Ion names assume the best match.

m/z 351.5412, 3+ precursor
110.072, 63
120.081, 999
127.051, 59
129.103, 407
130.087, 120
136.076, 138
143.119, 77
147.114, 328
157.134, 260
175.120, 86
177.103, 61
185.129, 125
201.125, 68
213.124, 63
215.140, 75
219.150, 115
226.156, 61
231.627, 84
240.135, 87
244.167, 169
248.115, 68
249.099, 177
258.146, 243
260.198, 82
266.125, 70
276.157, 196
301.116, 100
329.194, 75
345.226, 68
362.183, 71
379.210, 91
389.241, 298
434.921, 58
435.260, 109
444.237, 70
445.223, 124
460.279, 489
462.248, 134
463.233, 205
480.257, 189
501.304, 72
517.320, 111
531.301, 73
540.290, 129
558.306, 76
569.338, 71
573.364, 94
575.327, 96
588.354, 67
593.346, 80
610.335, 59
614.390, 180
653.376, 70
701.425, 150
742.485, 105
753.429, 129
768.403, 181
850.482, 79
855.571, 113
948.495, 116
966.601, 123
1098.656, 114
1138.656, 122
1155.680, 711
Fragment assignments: 147.11 [y(1) +K]; 276.16 [y(2) +E]; 389.24 [y(3) +L]; 460.28 [y(4) +A]; 573.36 [y(5) +L]; 266.13 [b(2) +QH]; 379.21 [b(3) +I]; 480.26 [b(4) +T]; 593.35 [b(5) +L]; 129.10 [y(1)-H2O]; 130.09 [y(1)-NH3]; 258.15 [y(2)-H2O]; 329.19 [y(6)-NH3^2]; 248.12 [b(2)-H2O]; 249.10 [b(2)-NH3]; 362.18 [b(3)-NH3]; 462.25 [b(4)-H2O]; 463.23 [b(4)-NH3]; 231.63 [b(4)-H2O^2]; 575.33 [b(5)-H2O]; 110.07 [H immonium]
Peptide candidates: {"QHITLALEK": "confident"}
PTMs: none
Elemental formula: C47H81N13O14
Monoisotopic mass: 1051.6026 Da
Backbone bonds with an ion: 7 of 8
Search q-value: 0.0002
Protein match: MICOS complex subunit MIC60 (IMMT, Q16891)
Protein's organism: Homo sapiens
Observed mass: 1051.602 Da

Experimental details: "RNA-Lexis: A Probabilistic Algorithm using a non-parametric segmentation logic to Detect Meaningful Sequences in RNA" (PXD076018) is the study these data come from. Taxon: Homo sapiens. Proteolysis: trypsin. Analysis was carried out on Orbitrap Exploris 480. Processing: isotope clusters collapsed and converted to charge 1; other peaks left as measured.